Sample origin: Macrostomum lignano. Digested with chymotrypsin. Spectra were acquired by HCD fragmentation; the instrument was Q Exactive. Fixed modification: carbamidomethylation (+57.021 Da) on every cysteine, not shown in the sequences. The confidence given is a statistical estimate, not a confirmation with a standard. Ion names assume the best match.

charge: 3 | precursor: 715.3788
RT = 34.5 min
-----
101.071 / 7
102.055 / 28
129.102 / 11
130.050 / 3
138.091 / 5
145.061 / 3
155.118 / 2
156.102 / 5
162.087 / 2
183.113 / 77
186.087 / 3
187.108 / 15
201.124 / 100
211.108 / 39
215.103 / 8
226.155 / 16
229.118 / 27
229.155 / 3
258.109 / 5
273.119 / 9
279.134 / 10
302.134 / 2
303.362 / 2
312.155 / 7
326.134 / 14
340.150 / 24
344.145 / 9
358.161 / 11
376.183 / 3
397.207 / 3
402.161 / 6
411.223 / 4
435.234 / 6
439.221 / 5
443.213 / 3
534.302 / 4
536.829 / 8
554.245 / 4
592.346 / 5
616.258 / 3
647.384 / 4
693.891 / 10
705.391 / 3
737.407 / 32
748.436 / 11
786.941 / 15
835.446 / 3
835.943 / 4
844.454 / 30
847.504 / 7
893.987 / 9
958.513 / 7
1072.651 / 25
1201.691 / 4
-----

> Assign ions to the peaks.
201.12 [a2], 211.11 [b2-18], 737.41 [y13^2+], 844.45 [y15^2+], 102.06 [a1], 229.12 [b2], 1072.65 [y9], 340.15 [b3-18], 226.16 [internal-PK], 786.94 [y14^2+], 187.11 [internal-VS], 326.13 [internal-EVD-18], 358.16 [b3], 748.44 [y6], 693.89 [y12^2+], 279.13 [y2], 344.15 [internal-EVD], 893.99 [y16^2+], 273.12 [internal-SGQ], 536.83 [y9^2+], 215.10 [internal-VD], 958.51 [y17^2+], 101.07 [immonium Q], 847.50 [y7], 402.16 [internal-SGQE], 435.23 [y3], 592.35 [y10-18^2+], 258.11 [internal-QE], 439.22 [b4-18], 534.30 [y4], 835.94 [y15-17^2+], 1201.69 [y10], 647.38 [y5], 554.25 [b5-18], 186.09 [internal-GQ], 145.06 [internal-SG], 443.21 [internal-VEVD], 835.45 [y15-18^2+], 302.13 [internal-DVS]

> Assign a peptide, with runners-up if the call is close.
1) EVEVDVSGQEPKVTIVRPY (0.99)